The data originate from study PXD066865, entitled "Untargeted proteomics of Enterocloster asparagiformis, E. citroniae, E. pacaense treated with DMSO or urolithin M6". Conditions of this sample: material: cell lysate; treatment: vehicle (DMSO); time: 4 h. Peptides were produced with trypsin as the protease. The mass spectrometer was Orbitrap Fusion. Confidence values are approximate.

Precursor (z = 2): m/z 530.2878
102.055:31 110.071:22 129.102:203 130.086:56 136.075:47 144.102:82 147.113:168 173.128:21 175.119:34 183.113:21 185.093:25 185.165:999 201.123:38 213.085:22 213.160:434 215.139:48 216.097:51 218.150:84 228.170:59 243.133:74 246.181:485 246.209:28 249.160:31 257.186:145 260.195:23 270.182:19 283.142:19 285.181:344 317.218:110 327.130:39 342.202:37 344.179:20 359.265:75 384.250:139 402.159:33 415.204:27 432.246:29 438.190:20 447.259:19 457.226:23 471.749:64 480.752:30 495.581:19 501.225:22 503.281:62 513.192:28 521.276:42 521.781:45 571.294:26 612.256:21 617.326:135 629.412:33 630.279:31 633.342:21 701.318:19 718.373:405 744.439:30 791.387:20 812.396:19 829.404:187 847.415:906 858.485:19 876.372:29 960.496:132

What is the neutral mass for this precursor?
1058.561 Da = 2 × (m/z − 1.00728).

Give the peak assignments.
147.113: y1 +K
218.150: y2 +A
317.218: y3 +V
432.246: y4 +D
503.281: y5 +A
617.326: y6 +N
718.373: y7 +T
847.415: y8 +E
960.496: y9 +L
480.752: y9^2
213.160: b2 +VL
342.202: b3 +E
129.102: y1-18
130.086: y1-17
201.123: y2-17
829.404: y8-18
415.204: y8-18^2
471.749: y9-18^2
185.165: a2
215.139: int LE-28
216.097: int TN
243.133: int LE
344.179: int LET
402.159: int TNAD
102.055: E immonium

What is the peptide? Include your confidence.
VLETNADVAK - 0.99

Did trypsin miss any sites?
No.

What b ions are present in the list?
b2 and b3.